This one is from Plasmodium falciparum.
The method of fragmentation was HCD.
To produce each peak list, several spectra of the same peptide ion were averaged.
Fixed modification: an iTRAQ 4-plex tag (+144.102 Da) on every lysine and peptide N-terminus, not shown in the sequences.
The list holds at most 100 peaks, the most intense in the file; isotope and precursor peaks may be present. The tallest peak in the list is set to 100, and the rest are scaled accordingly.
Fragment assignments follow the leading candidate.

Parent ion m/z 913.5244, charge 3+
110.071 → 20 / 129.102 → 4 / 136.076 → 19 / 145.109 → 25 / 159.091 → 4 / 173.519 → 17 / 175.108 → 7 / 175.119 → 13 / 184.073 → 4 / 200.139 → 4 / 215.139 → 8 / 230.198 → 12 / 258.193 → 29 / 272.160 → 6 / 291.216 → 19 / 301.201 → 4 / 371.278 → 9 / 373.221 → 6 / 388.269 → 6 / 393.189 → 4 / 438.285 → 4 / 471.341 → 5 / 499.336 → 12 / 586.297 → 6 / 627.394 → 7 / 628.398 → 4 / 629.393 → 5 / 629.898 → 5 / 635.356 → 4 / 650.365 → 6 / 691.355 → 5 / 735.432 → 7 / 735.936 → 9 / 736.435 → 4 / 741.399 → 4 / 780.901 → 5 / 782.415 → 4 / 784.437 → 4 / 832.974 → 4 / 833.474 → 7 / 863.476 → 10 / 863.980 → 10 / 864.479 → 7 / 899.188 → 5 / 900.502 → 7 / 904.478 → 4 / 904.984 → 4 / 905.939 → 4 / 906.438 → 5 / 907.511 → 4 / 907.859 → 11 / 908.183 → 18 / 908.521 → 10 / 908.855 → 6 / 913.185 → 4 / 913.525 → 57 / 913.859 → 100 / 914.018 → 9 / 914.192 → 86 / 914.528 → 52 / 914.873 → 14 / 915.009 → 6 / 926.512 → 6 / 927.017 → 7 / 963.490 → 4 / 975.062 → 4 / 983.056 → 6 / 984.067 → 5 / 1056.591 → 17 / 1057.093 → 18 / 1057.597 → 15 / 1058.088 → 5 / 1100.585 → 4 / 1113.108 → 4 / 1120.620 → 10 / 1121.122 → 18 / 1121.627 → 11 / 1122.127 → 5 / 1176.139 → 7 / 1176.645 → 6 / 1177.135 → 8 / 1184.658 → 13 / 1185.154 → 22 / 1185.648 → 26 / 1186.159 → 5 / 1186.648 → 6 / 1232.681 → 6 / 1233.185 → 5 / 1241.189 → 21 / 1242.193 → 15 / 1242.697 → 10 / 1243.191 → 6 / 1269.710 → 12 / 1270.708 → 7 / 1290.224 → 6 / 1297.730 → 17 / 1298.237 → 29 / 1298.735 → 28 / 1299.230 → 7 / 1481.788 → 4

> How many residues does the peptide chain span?
The peptide is 21 residues long.

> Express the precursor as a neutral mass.
The m/z less the proton mass (1.00728), all multiplied by 3, is 2737.551 Da.

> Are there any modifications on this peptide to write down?
None to report.

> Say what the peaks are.
175.119: y1; 650.365: y5; 900.502: y7; 1269.710: y10; 635.356: y10²⁺; 1481.788: y12; 741.399: y12²⁺; 926.512: y15²⁺; 983.056: y16²⁺; 1056.591: y17²⁺; 1120.620: y18²⁺; 1184.658: y19²⁺; 1241.189: y20²⁺; 258.193: b1; 371.278: b2; 499.336: b3; 627.394: b4; 629.393: b9²⁺; 735.432: b11²⁺; 373.221: y6-H2O²⁺; 1176.139: y19-NH3²⁺; 1232.681: y20-NH3²⁺; 230.198: a1; 471.341: a3; 907.511: prec-H2O³⁺; 907.859: prec-NH3³⁺; 913.525: prec³⁺; 215.139: int(LT); 110.071: immonium H; 145.109: whole tag; 628.398: b4+i; 629.898: b9²⁺+i; 735.936: b11²⁺+i; 736.435: b11²⁺+2i; 908.183: prec-NH3³⁺+i; 908.521: prec-NH3³⁺+2i; 908.855: prec-NH3³⁺+3i; 913.859: prec³⁺+i; 914.192: prec³⁺+2i; 914.528: prec³⁺+3i; 927.017: y15²⁺+i; 1057.093: y17²⁺+i; 1057.597: y17²⁺+2i; 1058.088: y17²⁺+3i; 1121.122: y18²⁺+i; 1121.627: y18²⁺+2i; 1122.127: y18²⁺+3i; 1176.645: y19-NH3²⁺+i; 1177.135: y19-NH3²⁺+2i; 1185.154: y19²⁺+i; 1185.648: y19²⁺+2i; 1186.159: y19²⁺+3i; 1233.185: y20-NH3²⁺+i; 1270.708: y10+i

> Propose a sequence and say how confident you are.
LIQQFLTLRPDQQLHIFNTLR
Estimated probability: 99%